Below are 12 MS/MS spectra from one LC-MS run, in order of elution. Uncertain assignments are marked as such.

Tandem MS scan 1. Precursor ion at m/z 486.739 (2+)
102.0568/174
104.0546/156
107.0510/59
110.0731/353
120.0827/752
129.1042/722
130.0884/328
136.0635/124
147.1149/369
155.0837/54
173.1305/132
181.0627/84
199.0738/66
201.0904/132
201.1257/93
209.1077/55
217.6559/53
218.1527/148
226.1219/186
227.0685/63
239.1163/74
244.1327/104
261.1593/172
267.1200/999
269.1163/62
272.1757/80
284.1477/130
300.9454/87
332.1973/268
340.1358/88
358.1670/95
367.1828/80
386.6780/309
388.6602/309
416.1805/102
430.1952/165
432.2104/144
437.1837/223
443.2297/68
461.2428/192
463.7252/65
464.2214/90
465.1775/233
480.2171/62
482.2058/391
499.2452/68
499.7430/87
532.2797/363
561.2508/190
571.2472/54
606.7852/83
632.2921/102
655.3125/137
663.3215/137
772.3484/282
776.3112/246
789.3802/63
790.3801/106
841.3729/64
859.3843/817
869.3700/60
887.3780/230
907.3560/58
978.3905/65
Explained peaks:
272.1757 y2 +PR
432.2104 y3 +C(+57.02)
561.2508 y4 +E
632.2921 y5 +A
358.1670 y6++ +T(-18.01)
772.3484 y7 +G
386.6780 y7++
859.3843 y8 +S
430.1952 y8++
201.1257 b2 +IS
841.3729 y8-H2O
173.1305 a2
102.0568 immonium E
Candidate sequences:
1. ISGT(-18.01)AEC(+57.02)PR, 90%
Modifications: dehydration on T4 and carbamidomethylation on C7
Cleavages seen: 7 of 8

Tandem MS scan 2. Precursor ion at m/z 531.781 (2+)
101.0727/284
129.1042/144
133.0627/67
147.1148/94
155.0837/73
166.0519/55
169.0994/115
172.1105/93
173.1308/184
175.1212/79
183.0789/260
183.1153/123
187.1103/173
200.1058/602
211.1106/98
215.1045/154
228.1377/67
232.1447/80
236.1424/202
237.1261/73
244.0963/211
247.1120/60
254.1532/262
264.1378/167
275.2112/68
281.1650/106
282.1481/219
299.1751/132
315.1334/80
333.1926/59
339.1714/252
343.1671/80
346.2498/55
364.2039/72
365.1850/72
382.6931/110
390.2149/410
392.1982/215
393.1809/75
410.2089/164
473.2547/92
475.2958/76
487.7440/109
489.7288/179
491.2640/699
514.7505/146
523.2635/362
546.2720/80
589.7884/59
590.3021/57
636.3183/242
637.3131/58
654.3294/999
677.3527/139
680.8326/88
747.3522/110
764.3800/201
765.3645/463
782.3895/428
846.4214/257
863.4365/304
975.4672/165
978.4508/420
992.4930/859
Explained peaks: nothing assigned
Candidate sequences: no peptide assigned

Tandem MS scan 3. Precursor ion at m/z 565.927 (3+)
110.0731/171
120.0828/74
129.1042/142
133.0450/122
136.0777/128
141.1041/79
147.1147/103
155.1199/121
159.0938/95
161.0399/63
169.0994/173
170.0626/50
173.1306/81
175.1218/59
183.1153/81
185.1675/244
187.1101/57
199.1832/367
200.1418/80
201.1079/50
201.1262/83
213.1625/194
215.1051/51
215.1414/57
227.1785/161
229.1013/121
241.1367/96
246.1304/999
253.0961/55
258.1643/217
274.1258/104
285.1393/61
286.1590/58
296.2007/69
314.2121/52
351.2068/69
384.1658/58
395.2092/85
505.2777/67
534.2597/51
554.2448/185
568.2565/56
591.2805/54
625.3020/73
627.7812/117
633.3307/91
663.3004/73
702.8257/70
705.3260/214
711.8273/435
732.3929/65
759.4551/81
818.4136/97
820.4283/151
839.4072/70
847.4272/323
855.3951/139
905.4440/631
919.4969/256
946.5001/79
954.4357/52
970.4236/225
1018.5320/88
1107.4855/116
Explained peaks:
175.1218 y1 +R
395.2092 y3 +YG
625.3020 y5 +TE
855.3951 y7 +TE
970.4236 y8 +D
1107.4855 y9 +H
554.2448 y9++
627.7812 y10++ +F
663.3004 y11++ +A
711.8273 y12++ +P
274.1258 b2 +C(+57.02)L
702.8257 y12-H2O++
133.0450 a1
246.1304 a2
568.2565 int PAFHD
110.0731 immonium H
120.0828 immonium F
136.0777 immonium Y
Candidate sequences:
1. C(+57.02)LPAFHDTETEYGR, 99%
Modifications: carbamidomethylation on C1
Cleavages seen: 9 of 13

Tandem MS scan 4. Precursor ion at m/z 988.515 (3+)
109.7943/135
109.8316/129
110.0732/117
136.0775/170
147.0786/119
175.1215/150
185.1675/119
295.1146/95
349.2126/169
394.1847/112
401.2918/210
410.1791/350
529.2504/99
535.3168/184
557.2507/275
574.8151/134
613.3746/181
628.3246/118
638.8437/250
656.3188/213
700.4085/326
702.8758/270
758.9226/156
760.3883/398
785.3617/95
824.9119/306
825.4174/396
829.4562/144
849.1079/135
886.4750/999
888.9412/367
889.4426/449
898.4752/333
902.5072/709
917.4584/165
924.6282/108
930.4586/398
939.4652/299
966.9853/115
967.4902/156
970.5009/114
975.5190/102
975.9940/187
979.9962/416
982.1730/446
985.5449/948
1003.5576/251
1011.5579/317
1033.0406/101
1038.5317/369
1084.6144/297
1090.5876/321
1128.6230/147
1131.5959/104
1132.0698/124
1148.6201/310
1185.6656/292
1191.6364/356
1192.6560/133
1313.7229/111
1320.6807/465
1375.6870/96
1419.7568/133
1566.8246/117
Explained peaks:
175.1215 y1 +R
401.2918 y3 +IL
613.3746 y5 +PD
700.4085 y6 +S
829.4562 y7 +E
886.4750 y8 +G
985.5449 y9 +V
1084.6144 y10 +V
1185.6656 y11 +T
1313.7229 y12 +Q
975.9940 y17++
898.4752 b8
1011.5579 b9 +I
1148.6201 b10 +H
574.8151 b10++
638.8437 b11++ +Q
702.8758 b12++ +Q
760.3883 b13++ +D
824.9119 b14++ +E
888.9412 b15++ +Q
939.4652 b16++ +T
1038.5317 b18++ +VV
966.9853 y17-H2O++
1131.5959 b10-NH3
930.4586 b16-H2O++
979.9962 b17-H2O++
185.1675 a2
982.1730 precursor-NH3+++
110.0732 immonium H
825.4174 b14++ M+1
889.4426 b15++ M+1
967.4902 y17-H2O++ M+1
Candidate sequences:
1. LVADDRVEIHQQDEQTVVGESPDILR with an M+2 precursor, 99%
Modifications: none
Cleavages seen: 16 of 25

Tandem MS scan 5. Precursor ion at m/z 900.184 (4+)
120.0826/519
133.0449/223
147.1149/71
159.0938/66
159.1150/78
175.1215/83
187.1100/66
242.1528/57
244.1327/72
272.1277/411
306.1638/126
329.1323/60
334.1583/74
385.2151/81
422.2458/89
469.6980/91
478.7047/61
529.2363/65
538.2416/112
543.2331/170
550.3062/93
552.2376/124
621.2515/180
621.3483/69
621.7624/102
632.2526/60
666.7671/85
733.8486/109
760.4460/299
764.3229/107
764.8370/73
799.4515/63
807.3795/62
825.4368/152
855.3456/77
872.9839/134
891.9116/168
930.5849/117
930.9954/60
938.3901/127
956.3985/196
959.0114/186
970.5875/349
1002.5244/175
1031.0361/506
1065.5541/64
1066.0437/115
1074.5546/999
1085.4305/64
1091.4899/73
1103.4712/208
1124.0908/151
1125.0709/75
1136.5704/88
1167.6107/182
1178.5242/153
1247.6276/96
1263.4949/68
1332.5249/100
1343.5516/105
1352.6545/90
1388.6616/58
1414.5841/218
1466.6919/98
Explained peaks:
147.1149 y1 +K
422.2458 y3 +FQ
550.3062 y4 +Q
760.4460 y6 +PI
970.5875 y8 +PL
799.4515 y14++
872.9839 y15++ +F
959.0114 y17++ +GD
1002.5244 y18++ +S
1031.0361 y19++ +G
1074.5546 y20++ +S
1124.0908 y21++ +V
1167.6107 y22++ +S
1247.6276 y23++ +C(+57.02)
855.3456 b9
956.3985 b10 +T
478.7047 b10++
1103.4712 b11 +F
552.2376 b11++
1263.4949 b12 +C(+57.02)
632.2526 b12++
1065.5541 y20-H2O++
1066.0437 y20-NH3++
938.3901 b10-H2O
469.6980 b10-H2O++
543.2331 b11-H2O++
1332.5249 b13-H2O
666.7671 b13-H2O++
159.1150 int SV-CO
187.1100 int SV
242.1528 int IQ
244.1327 int VSG
120.0826 immonium F
133.0449 immonium C(cam)
Candidate sequences:
1. DGTVAHGGC(+57.02)TFC(+57.02)SVSGSGDFAGDRIDPLPIQFQK with an M+1 precursor, 90%
Modifications: carbamidomethylation on C9 and carbamidomethylation on C12
Cleavages seen: 16 of 33

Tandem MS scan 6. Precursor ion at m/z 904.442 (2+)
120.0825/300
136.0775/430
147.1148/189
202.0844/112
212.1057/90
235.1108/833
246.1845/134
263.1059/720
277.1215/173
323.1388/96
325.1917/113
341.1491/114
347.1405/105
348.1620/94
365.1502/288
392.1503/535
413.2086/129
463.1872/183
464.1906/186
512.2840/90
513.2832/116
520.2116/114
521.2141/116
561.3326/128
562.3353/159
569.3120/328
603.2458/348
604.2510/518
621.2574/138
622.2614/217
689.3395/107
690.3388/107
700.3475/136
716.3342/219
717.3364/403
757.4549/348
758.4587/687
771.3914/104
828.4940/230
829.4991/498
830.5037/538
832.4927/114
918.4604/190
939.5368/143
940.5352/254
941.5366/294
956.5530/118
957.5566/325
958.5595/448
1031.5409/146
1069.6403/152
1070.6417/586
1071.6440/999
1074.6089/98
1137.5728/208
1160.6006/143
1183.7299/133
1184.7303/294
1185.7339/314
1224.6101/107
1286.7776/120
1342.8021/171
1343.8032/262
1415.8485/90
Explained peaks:
147.1148 y1 +K
569.3120 y5
700.3475 y6 +M
771.3914 y7 +A
918.4604 y8 +F
1031.5409 y9 +I
1160.6006 y10 +E
120.0825 immonium F
Candidate sequences:
1. FGNSELEIFAMPNNPK, 45%
2. NSYFASPLFSEM(+15.99)ELR with an M+1 precursor, 15%

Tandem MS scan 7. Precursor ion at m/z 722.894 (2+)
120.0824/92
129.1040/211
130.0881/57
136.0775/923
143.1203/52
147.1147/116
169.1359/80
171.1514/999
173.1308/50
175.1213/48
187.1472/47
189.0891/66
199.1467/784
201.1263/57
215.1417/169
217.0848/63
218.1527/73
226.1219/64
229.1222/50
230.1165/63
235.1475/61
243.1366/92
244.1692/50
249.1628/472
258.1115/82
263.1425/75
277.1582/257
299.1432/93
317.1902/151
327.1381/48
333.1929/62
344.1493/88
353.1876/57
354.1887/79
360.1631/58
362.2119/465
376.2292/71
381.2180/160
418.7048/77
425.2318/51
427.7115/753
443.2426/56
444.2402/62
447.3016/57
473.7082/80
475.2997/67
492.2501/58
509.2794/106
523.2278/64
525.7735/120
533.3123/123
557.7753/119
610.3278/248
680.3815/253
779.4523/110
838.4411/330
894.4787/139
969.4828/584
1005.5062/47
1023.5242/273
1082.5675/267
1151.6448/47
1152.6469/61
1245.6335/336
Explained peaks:
147.1147 y1 +K
218.1527 y2 +A
381.2180 y3 +Y
509.2794 y4 +Q
610.3278 y5 +T
838.4411 y7 +DI
969.4828 y8 +M
1082.5675 y9 +L
1245.6335 y10 +Y
199.1467 b2 +VV
362.2119 b3 +Y
475.2997 b4 +L
129.1040 y1-H2O
130.0881 y1-NH3
201.1263 y2-NH3
492.2501 y4-NH3
171.1514 a2
447.3016 a4
187.1472 int IT-CO
215.1417 int IT
229.1222 int DI
230.1165 int TQ
235.1475 int VY-CO
249.1628 int YL-CO
263.1425 int VY
277.1582 int YL
360.1631 int LMD
376.2292 int VYL
523.2278 int YLMD
136.0775 immonium Y
Candidate sequences:
1. VVYLMDITQYAK with an M+1 precursor, 99%
Modifications: none
Cleavages seen: 9 of 11

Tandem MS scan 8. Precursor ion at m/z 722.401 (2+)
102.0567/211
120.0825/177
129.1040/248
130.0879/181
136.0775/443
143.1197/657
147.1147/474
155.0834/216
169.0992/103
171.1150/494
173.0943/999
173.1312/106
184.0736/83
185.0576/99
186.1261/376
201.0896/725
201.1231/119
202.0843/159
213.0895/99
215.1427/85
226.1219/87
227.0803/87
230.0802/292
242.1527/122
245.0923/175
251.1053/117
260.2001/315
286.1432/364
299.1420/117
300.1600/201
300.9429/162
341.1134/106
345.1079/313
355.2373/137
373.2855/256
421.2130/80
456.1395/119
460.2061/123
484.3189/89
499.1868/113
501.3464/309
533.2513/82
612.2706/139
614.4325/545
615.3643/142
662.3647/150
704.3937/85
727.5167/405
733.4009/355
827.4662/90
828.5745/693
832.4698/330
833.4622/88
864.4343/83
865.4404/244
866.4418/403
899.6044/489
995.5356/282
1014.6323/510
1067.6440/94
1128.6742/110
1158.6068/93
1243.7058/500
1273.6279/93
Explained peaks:
147.1147 y1 +K
260.2001 y2 +L
373.2855 y3 +L
501.3464 y4 +Q
614.4325 y5 +L
727.5167 y6 +I
899.6044 y8 +AT
1014.6323 y9 +D
1128.6742 y10 +N
1243.7058 y11 +N(+0.98)
201.0896 b2 +AE
129.1040 y1-H2O
130.0879 y1-NH3
484.3189 y4-NH3
173.0943 a2
345.1079 int N(+0.98)ND
355.2373 int ILQ
102.0567 immonium E
Candidate sequences:
1. AEN(+0.98)NDATILQLLK, 80%
2. AENN(+0.98)DATILQLLK, 15%

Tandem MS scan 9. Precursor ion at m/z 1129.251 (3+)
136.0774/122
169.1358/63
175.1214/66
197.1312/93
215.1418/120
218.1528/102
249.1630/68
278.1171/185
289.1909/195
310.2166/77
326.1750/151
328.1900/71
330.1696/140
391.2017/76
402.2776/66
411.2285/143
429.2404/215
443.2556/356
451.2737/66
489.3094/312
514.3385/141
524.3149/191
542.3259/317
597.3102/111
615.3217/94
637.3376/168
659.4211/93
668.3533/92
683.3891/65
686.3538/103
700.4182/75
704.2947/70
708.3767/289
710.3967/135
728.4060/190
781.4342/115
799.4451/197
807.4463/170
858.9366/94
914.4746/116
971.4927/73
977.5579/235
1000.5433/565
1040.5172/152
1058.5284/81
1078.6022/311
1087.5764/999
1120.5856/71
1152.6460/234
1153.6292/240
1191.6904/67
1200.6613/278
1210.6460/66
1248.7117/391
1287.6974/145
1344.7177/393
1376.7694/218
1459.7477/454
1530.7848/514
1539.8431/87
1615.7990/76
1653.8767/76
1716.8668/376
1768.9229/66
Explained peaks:
175.1214 y1 +R
215.1418 b2 +IT
330.1696 b3 +D
443.2556 b4 +I
197.1312 b2-H2O
Candidate sequences:
1. ITDIISSGGMAKWFLSEHEINVNGEPDNRR, 20%
2. EVLIQNGTHYSEMLPVEYQPTAEYIALFK with an M+2 precursor, 15%

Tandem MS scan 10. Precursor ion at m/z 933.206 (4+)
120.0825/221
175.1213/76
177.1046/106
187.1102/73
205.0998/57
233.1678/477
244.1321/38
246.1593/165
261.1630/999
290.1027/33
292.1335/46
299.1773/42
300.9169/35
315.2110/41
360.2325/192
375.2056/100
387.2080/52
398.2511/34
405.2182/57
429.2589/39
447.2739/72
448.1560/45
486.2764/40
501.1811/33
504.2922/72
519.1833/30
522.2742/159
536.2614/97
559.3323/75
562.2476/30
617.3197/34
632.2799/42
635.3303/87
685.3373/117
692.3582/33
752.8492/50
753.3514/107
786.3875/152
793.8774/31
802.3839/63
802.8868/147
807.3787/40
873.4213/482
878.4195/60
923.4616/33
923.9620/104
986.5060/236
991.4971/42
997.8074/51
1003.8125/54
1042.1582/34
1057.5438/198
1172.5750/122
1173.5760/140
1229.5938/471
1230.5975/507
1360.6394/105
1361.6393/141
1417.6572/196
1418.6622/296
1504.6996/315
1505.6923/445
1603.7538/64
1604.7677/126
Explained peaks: nothing assigned
Candidate sequences: no peptide assigned

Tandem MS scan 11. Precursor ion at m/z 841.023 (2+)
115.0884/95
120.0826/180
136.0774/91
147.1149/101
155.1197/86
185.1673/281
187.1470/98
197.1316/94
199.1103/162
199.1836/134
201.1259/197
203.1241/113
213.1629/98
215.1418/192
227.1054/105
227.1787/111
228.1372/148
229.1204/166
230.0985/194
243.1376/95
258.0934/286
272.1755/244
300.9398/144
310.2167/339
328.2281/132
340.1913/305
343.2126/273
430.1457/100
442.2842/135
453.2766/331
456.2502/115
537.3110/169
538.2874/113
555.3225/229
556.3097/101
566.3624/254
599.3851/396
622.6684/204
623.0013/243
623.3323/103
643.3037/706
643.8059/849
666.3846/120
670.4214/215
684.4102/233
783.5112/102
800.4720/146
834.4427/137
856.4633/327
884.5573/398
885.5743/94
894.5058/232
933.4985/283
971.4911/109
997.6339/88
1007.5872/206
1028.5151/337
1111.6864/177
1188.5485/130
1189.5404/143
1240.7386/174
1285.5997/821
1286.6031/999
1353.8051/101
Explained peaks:
147.1149 y1 +K
599.3851 y5
670.4214 y6 +A
783.5112 y7 +L
884.5573 y8 +T
997.6339 y9 +I
1111.6864 y10 +N
1240.7386 y11 +E
1353.8051 y12 +L
215.1418 b2 +LT
328.2281 b3 +I
197.1316 b2-H2O
310.2167 b3-H2O
666.3846 b6-H2O
187.1470 a2
Candidate sequences:
1. LTILENITLAPIELK, 99%
Modifications: none
Cleavages seen: 10 of 14

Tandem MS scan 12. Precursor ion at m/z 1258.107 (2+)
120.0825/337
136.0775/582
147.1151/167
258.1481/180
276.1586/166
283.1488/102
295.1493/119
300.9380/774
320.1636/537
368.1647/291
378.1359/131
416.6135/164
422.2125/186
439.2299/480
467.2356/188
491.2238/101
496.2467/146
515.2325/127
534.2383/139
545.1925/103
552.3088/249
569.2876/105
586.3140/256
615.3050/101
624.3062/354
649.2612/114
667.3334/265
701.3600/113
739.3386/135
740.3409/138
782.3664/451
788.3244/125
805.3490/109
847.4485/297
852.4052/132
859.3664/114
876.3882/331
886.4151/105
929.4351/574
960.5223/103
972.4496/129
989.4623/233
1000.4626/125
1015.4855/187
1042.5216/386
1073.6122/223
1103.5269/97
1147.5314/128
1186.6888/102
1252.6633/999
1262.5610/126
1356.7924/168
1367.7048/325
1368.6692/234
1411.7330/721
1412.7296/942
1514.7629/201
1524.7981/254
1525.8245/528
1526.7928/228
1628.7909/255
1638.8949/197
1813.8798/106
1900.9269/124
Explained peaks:
147.1151 y1 +K
276.1586 y2 +E
439.2299 y3 +Y
552.3088 y4 +L
667.3334 y5 +D
782.3664 y6 +D
929.4351 y7 +F
1042.5216 y8 +L
1252.6633 y10 +PL
1367.7048 y11 +D
1514.7629 y12 +F
1628.7909 y13 +N
1813.8798 y15 +GQ
1900.9269 y16 +S
320.1636 b3 +VGY
467.2356 b4 +F
886.4151 b8
1000.4626 b9 +N
1147.5314 b10 +F
1262.5610 b11 +D
258.1481 y2-H2O
1015.4855 y17-H2O++
740.3409 b7-H2O
295.1493 int FF
368.1647 int GYF
378.1359 int FDD
515.2325 int GYFF
701.3600 int PLLFDD
120.0825 immonium F
136.0775 immonium Y
Candidate sequences:
1. VGYFFSGQNFDPLLFDDLYEK with an M+1 precursor, 99%
Modifications: none
Cleavages seen: 16 of 20

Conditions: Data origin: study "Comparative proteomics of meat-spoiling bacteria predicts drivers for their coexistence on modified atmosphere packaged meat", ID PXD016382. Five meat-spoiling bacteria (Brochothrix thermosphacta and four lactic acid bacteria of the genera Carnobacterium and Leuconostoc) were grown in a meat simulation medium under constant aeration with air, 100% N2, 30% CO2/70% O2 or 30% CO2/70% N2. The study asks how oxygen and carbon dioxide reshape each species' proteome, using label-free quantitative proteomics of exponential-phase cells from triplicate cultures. Conditions of this sample: material: bacterial cells; medium: meat simulation medium; time: exponential growth phase. Enzyme used for proteolysis: trypsin. The instrument in this experiment was Q Exactive HF-X; ions were fragmented by HCD.